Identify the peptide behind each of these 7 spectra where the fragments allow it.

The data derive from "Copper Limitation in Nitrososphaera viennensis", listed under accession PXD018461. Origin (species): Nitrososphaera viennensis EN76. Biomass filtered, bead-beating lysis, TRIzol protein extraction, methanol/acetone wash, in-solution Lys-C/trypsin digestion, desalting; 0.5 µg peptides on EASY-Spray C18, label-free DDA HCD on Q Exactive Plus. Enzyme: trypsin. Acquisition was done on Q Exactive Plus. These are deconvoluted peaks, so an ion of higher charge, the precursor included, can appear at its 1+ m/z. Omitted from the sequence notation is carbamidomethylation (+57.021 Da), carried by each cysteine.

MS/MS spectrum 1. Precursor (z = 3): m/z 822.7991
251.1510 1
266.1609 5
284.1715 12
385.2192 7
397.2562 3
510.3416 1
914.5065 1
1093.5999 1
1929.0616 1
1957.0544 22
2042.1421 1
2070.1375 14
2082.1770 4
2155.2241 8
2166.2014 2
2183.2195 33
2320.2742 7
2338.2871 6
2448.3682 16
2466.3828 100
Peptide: RLDLIIPHERLEEVNEILHK (0.90)
Mods: none
Theoretical neutral mass: 2465.3754 Da
Precursor mass error: +0.0 ppm
Protein: Nitrogen regulatory protein P-II (NVIE_014570, A0A060HJJ5)
Taxon: Nitrososphaera viennensis
Order not fixed by the main ion series: R1-D3, L4-N15
Labelled peaks: [(2466.3828, "prec"), (2183.2195, "b18"), (1957.0544, "b16"), (2070.1375, "b17"), (284.1715, "y2"), (2155.2241, "a18"), (385.2192, "b3"), (2320.2742, "b19"), (266.1609, "y2-H2O"), (2082.1770, "y17"), (397.2562, "y3"), (2166.2014, "b18-NH3"), (251.1510, "internal LH"), (1929.0616, "a16"), (2042.1421, "a17"), (510.3416, "y4"), (914.5065, "b15 2+")]

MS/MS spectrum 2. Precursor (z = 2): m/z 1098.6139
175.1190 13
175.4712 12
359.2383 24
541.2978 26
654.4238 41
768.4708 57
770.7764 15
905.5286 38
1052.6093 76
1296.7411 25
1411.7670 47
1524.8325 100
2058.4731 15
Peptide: ISLGTSIIDMLFHNPVVLAR (0.90)
Mods: none
Theoretical neutral mass: 2195.2136 Da
Precursor mass error: -0.2 ppm
Protein: Luciferase-like monooxygenase family protein (NVIE_023720, A0A060HU45)
Taxon: Nitrososphaera viennensis
Order not fixed by the main ion series: I1-I7, M10-L11, P15-V17, L18-A19
Labelled peaks: [(1524.8325, "y13"), (1052.6093, "y9"), (768.4708, "y7"), (1411.7670, "y12"), (654.4238, "y6"), (905.5286, "y8"), (541.2978, "b6-H2O"), (1296.7411, "y11"), (359.2383, "y3"), (175.1190, "y1")]

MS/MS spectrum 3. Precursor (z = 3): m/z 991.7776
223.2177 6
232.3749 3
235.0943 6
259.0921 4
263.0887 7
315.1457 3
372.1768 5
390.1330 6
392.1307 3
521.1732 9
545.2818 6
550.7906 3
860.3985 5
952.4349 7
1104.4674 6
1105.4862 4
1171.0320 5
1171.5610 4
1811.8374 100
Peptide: MMEELLWNDPRPLEDEDWEPSWR (0.90)
Mods: none
Theoretical neutral mass: 2972.3109 Da
Precursor mass error: +0.0 ppm
Protein: Putative serine/threonine-protein phosphatase (NVIE_000650, A0A060HF49)
Taxon: Nitrososphaera viennensis
Order not fixed by the main ion series: L5-D9, P10-D15, E16-D17, W18-E19, P20-R23
Labelled peaks: [(1811.8374, "y14"), (521.1732, "b4"), (263.0887, "b2"), (545.2818, "y4"), (390.1330, "internal MEE"), (235.0943, "a2"), (1104.4674, "y8"), (372.1768, "internal EEL"), (860.3985, "y6"), (1105.4862, "y17-NH3 2+"), (259.0921, "internal EE"), (392.1307, "b3")]

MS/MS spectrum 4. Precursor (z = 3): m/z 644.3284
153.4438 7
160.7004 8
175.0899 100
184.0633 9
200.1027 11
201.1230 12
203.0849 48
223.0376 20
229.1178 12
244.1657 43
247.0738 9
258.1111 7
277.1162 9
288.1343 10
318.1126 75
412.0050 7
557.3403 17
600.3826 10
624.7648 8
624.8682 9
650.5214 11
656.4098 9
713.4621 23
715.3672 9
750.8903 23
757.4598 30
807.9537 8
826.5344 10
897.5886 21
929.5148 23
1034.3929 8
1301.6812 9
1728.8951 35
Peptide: AMDLAQECDAIISRLPK (0.99)
Mods: only the fixed ones
Theoretical neutral mass: 1929.9652 Da
Precursor mass error: -1.0 ppm
Protein: HEPN domain-containing protein (NVIE_1886, A0A060HHL9)
Taxon: Nitrososphaera viennensis
Order not fixed by the main ion series: A1-M2, A5-Q6, E7-D9, A10-I11, S13-L15, P16-K17
Labelled peaks: [(175.0899, "a2"), (318.1126, "b3"), (203.0849, "b2"), (244.1657, "y2"), (1728.8951, "y15"), (750.8903, "y13 2+"), (713.4621, "y6"), (897.5886, "y8"), (201.1230, "internal IS"), (229.1178, "internal DL"), (200.1027, "internal AQ"), (600.3826, "y5"), (1301.6812, "y11"), (247.0738, "internal MD"), (1034.3929, "b9")]

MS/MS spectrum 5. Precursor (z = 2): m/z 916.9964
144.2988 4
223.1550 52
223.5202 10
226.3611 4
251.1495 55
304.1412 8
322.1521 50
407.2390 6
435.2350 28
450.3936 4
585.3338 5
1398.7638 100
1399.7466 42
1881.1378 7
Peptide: SPHIPSTSINTIHSTLK (0.60)
Labelled peaks: [(1398.7638, "y13"), (251.1495, "internal HI"), (223.1550, "internal HI-CO"), (322.1521, "b3"), (435.2350, "b4"), (304.1412, "b3-H2O"), (407.2390, "a4"), (585.3338, "y5")]

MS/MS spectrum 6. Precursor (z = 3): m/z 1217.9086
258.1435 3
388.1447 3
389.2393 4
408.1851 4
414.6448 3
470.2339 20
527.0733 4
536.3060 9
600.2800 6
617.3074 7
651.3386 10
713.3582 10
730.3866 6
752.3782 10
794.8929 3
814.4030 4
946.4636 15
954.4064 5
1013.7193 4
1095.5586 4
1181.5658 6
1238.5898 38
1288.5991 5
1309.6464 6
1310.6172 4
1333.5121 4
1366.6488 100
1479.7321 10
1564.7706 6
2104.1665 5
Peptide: NGANLFLTDPSGTYIGYDAMAIGAGSDQVTDFLEK (0.90)
Mods: none
Theoretical neutral mass: 3650.7087 Da
Precursor mass error: -1.3 ppm
Protein: Proteasome subunit alpha (psmA1, A0A060HMB0)
Taxon: Nitrososphaera viennensis
Order not fixed by the main ion series: N1-L5, T8-D9, P10-T13, Y14-I15, G16-A21, S26-V29, L33-K35
Labelled peaks: [(1366.6488, "y13"), (1238.5898, "y11"), (470.2339, "b5"), (946.4636, "b9"), (713.3582, "b7-NH3"), (752.3782, "y6"), (1479.7321, "y14"), (651.3386, "y5"), (536.3060, "y4"), (617.3074, "b6"), (600.2800, "b6-NH3"), (1181.5658, "y10"), (1309.6464, "y12"), (1564.7706, "b15"), (730.3866, "b7"), (1288.5991, "b13"), (814.4030, "b8-NH3"), (389.2393, "y3"), (388.1447, "internal GSDQ"), (258.1435, "y2-H2O")]

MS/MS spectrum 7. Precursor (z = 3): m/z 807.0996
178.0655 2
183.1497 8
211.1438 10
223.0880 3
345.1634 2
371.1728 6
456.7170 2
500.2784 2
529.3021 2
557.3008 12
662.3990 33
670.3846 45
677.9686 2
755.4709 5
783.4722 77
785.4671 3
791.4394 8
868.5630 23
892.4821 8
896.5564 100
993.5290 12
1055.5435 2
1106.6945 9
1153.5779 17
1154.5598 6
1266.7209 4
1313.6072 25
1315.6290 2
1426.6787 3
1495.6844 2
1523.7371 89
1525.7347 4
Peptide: RGTLEILIPLCCTTEPVRYK (0.99)
Mods: only the fixed ones
Theoretical neutral mass: 2418.2763 Da
Precursor mass error: +0.3 ppm
Protein: Putative transcriptional regulator, HxlR family (NVIE_020770, A0A060HT62)
Taxon: Nitrososphaera viennensis
Order not fixed by the main ion series: R1-E5, P16-R18, Y19-K20
Labelled peaks: [(896.5564, "b8"), (1523.7371, "y12"), (783.4722, "b7"), (670.3846, "b6"), (662.3990, "y5"), (1313.6072, "y10"), (868.5630, "a8"), (1153.5779, "y9"), (993.5290, "y8"), (557.3008, "b5"), (211.1438, "internal IP"), (1106.6945, "b10"), (183.1497, "internal IP-CO"), (791.4394, "y6"), (892.4821, "y7"), (371.1728, "internal PLC"), (755.4709, "a7"), (1266.7209, "b11"), (1426.6787, "y11"), (1055.5435, "b18 2+")]